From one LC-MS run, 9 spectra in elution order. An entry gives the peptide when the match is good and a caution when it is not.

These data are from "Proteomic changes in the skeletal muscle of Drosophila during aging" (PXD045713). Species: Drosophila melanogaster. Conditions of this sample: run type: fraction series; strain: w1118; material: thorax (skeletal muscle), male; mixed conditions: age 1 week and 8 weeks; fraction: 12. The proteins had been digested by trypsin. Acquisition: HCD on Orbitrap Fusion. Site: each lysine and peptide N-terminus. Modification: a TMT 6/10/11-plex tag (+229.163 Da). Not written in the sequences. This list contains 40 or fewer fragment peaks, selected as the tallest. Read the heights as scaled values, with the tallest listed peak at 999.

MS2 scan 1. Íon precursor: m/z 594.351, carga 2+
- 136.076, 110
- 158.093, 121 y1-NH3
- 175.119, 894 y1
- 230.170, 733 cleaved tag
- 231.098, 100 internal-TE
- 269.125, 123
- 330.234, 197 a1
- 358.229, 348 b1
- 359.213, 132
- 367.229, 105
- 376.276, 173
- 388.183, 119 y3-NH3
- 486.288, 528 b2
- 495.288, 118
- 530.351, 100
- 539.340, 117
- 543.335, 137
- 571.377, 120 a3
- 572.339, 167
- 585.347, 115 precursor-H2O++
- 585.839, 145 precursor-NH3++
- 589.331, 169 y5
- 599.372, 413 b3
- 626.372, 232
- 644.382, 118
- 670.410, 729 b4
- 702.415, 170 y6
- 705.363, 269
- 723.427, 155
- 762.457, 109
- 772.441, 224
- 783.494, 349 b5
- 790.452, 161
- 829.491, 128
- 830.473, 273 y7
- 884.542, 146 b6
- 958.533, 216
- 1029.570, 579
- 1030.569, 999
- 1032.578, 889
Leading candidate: QQIALTER
Match probability: 0.99
Modified residues: only the fixed ones; Intensity explained: 51%; Protein's organism: Drosophila melanogaster; Observed mass: 1186.687 Da; Stretches of unproven order: none

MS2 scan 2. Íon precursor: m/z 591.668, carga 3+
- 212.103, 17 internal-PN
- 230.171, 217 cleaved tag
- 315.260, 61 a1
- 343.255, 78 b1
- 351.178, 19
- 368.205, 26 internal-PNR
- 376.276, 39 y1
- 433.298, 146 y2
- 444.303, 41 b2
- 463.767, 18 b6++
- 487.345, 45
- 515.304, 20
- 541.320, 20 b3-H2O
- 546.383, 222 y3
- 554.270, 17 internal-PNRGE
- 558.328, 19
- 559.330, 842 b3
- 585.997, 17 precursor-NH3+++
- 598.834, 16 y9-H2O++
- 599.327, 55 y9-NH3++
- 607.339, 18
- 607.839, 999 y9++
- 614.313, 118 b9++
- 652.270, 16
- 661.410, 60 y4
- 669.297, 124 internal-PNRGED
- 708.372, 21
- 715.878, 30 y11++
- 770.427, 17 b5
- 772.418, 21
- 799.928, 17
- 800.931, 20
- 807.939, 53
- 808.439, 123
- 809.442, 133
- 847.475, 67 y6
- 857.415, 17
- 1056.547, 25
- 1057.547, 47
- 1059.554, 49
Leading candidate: ITDPNRGEDIGK
Match probability: 0.99
Modified residues: only the fixed ones; Intensity explained: 83%; Protein's organism: Drosophila melanogaster; Observed mass: 1771.982 Da; Stretches of unproven order: P4-N5, G7-E8

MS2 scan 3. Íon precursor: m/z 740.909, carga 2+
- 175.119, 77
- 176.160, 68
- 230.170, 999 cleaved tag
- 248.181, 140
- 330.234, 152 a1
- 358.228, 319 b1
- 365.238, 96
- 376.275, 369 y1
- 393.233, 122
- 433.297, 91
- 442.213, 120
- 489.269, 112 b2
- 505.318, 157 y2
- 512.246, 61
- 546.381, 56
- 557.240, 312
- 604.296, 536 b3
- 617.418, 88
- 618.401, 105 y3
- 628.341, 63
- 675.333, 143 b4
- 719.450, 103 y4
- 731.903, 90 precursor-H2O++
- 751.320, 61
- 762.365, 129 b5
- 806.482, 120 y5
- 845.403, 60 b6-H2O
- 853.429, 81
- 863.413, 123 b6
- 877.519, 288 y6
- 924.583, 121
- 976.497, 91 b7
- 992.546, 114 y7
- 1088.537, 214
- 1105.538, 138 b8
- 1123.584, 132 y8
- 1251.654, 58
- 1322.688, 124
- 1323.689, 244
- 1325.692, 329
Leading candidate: QMDASTLEK
Match probability: 0.99
Modified residues: only the fixed ones; Intensity explained: 63%; Observed mass: 1479.803 Da; Stretches of unproven order: none

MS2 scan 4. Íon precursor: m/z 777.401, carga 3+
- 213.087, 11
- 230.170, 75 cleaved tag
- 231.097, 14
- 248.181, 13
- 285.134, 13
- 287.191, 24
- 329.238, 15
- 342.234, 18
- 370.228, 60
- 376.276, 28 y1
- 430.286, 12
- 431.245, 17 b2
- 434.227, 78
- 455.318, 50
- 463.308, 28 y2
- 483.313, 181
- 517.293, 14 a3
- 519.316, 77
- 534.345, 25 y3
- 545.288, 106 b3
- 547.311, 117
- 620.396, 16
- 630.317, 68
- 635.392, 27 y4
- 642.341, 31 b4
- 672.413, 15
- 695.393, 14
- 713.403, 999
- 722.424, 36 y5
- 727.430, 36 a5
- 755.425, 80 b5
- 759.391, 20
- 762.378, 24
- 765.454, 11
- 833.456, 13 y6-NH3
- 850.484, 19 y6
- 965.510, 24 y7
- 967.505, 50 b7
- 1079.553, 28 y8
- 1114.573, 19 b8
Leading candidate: SNNPIPDFHNDQSTASK
Match probability: 0.99
Modified residues: only the fixed ones; Intensity explained: 26%; Protein's organism: Drosophila melanogaster; Observed mass: 2329.181 Da; Stretches of unproven order: S1-N2, P6-D7

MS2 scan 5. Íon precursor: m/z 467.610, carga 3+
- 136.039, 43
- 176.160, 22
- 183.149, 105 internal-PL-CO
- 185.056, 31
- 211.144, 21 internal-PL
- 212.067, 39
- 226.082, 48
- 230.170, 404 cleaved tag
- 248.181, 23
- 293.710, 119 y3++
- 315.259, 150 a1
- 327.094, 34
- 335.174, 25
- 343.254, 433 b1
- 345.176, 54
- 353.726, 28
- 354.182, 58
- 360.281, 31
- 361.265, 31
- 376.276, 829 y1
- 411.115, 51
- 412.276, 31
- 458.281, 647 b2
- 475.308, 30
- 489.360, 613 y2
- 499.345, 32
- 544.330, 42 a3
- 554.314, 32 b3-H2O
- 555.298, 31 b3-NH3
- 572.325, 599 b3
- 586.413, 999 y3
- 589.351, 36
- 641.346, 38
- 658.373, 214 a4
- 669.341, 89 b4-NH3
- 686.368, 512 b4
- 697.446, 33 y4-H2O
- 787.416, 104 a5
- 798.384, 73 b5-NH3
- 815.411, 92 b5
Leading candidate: LDNNEPLK
Match probability: 0.99
Modified residues: only the fixed ones; Intensity explained: 90%; Observed mass: 1399.808 Da; Stretches of unproven order: none

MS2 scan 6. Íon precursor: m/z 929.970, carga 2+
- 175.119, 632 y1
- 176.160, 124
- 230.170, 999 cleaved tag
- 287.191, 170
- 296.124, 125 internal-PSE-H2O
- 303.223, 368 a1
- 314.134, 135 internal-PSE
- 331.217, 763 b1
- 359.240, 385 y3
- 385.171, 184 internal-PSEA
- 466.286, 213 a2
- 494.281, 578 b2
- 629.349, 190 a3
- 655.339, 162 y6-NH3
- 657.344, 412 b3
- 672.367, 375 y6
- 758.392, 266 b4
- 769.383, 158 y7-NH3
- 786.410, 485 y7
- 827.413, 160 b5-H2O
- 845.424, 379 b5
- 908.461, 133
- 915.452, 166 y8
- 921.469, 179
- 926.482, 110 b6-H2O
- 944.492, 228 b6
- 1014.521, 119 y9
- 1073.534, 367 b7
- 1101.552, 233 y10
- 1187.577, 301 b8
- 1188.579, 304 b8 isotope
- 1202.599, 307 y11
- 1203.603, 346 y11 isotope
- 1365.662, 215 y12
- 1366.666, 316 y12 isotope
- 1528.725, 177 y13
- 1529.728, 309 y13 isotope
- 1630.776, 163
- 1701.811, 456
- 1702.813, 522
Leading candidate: TYYTSVENPSEALR
Match probability: 0.99
Modified residues: only the fixed ones; Intensity explained: 86%; Protein's organism: Drosophila melanogaster; Observed mass: 1857.925 Da; Stretches of unproven order: P9-E11, A12-L13

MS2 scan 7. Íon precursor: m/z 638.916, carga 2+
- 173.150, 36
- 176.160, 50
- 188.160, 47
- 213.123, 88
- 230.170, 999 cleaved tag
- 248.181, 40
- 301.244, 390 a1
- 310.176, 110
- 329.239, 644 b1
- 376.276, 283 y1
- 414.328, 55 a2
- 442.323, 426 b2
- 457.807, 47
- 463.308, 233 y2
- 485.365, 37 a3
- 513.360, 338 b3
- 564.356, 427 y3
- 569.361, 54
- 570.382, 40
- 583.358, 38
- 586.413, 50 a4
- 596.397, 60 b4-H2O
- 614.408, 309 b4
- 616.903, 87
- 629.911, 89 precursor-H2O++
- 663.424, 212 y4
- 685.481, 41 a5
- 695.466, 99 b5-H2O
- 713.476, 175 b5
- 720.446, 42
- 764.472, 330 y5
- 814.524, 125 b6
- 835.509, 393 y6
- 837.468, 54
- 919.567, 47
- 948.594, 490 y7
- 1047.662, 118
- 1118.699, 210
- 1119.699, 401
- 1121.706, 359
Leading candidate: VLATVTSK
Match probability: 0.99
Modified residues: only the fixed ones; Intensity explained: 77%; Protein's organism: Drosophila melanogaster; Observed mass: 1275.817 Da; Stretches of unproven order: none

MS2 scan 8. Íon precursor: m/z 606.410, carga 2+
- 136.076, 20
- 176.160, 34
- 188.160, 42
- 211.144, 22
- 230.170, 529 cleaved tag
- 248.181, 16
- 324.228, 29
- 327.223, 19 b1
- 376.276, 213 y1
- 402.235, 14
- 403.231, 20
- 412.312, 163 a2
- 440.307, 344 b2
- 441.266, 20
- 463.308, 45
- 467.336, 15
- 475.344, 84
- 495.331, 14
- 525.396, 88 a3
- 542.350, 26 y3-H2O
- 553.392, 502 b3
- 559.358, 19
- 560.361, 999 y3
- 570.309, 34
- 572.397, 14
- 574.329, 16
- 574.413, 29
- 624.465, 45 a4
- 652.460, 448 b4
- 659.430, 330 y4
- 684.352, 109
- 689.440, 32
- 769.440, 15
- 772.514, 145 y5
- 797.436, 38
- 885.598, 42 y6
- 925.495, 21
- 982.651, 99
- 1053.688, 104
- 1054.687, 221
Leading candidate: PIIVSPK
Match probability: 0.70
Observed mass: 1210.805 Da

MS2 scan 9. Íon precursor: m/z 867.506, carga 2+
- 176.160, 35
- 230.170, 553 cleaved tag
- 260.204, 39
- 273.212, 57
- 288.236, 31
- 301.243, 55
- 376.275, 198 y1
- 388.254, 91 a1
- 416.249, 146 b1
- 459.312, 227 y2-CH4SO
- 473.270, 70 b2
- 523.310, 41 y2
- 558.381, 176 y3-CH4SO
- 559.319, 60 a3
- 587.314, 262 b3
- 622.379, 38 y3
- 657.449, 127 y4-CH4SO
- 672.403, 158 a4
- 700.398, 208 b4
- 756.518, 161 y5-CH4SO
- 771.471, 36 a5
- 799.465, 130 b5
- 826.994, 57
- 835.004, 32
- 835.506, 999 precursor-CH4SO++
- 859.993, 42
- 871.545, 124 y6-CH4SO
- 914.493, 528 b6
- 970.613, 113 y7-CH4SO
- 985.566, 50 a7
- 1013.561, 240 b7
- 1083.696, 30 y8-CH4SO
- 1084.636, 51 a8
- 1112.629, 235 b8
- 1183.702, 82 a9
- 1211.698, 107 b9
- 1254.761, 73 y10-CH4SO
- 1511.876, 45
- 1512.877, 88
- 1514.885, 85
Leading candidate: WGNIVDVVVM(ox)K
Match probability: 0.99
Modified residues: oxidation on M10; Intensity explained: 90%; Observed mass: 1732.997 Da; Stretches of unproven order: none